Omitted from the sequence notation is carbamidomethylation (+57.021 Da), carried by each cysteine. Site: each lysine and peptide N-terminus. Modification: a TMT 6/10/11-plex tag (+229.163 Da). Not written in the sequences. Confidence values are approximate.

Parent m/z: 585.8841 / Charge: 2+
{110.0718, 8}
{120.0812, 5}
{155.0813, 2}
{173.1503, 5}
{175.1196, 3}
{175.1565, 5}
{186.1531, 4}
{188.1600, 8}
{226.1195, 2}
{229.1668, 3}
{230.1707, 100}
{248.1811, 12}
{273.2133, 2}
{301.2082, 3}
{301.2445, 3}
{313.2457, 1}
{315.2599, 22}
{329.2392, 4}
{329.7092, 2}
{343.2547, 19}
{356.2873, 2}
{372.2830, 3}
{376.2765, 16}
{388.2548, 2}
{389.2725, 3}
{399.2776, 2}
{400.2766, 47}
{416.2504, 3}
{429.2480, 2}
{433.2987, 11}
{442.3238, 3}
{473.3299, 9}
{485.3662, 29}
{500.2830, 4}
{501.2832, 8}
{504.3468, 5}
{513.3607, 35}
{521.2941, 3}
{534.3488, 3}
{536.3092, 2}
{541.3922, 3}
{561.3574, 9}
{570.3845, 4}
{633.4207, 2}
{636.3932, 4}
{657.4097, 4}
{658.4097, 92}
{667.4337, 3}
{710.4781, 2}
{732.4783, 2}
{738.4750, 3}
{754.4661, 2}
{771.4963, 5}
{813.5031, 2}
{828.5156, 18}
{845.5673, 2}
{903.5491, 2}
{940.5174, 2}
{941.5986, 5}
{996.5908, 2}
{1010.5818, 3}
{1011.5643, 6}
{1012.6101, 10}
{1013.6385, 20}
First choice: IGLPGAGK, very likely, 95%
Modifications: only the fixed ones
Elemental formula: C48[13C]8H97N11[15N]2O13
Precursor error: -0.1 ppm
Matched intensity: 69%
Measured neutral mass: 1169.754 Da
Order taken from the database: none
Peak identities:
int. PG 155.0813
int. PGA 226.1195
tag ion 230.1707
a1+ 315.2599
y5++ 329.7092
b1+ 343.2547
a2+ 372.2830
y1+ 376.2765
b2+ 400.2766
y2+ 433.2987
a3+ 485.3662
b3+ 513.3607
y4+ 561.3574
y5+ 658.4097
b5+ 667.4337
a6+ 710.4781
b6+ 738.4750
y6-NH3+ 754.4661
y6+ 771.4963
y7+ 828.5156

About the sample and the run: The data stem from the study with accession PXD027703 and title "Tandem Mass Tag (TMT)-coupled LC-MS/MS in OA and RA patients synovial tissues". This one is from Homo sapiens. Conditions of this sample: run type: fraction series; material: synovial tissue; mixed groups: rheumatoid arthritis pools and osteoarthritis pools; extract: high pH reversed-phase peptide fraction. The enzyme used for digestion was trypsin. Peptides were fragmented with HCD and the spectra were recorded on Q Exactive.